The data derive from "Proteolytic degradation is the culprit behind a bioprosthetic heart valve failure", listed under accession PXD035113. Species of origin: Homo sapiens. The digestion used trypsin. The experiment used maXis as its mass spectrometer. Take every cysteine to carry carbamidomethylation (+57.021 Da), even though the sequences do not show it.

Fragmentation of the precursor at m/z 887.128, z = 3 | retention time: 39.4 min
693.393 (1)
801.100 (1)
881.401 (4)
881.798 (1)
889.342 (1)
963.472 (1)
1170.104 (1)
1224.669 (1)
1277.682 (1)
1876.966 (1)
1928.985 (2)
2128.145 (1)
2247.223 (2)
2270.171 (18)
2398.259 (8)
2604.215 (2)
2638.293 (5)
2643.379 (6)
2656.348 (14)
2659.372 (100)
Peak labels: no assignments
Possible identities: unidentified